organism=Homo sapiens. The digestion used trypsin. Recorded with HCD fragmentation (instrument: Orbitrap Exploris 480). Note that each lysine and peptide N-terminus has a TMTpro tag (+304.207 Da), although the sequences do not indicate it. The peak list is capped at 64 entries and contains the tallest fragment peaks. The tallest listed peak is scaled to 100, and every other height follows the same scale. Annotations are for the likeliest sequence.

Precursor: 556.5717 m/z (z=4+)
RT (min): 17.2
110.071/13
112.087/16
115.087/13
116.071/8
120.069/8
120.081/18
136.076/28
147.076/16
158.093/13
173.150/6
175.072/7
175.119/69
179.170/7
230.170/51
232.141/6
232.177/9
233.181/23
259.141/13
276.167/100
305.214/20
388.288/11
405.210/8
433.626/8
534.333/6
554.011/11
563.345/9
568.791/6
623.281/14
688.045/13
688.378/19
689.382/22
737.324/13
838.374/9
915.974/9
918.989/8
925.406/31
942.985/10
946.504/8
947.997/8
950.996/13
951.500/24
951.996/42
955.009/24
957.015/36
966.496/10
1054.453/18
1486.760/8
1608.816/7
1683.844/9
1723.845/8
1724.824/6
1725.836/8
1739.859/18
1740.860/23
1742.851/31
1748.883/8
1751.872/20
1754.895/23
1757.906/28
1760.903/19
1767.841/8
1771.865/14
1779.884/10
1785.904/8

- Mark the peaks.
  175.119 is y1 +R, 276.167 is y2 +T, 405.210 is y3 +E, 623.281 is y5 +SM, 737.324 is y6 +N, 838.374 is y7 +T, 925.406 is y8 +S, 1054.453 is y9 +E, 1486.760 is y10 +K, 433.626 is b3³⁺ +KKE, 534.333 is b6³⁺ +STN, 563.345 is b7³⁺ +S, 158.093 is y1-NH3, 259.141 is y2-NH3, 112.087 is Imm-R-NH3, 305.214 is intact tag

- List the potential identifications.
  KKESTNSMETR
Conf.: firm

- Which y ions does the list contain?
  y1, y2, y3, y5, y6, y7, y8, y9 and y10.

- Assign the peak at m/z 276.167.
  That's y2 at m/z 276.167, in other words the last 2 residues (TR), charge 1+.

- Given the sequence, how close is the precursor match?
  The theoretical value, m/z 556.5700, yields a relative error of +3.0 ppm.

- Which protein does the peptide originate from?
  Prefoldin subunit 3 (VBP1, P61758), residues 94 to 104.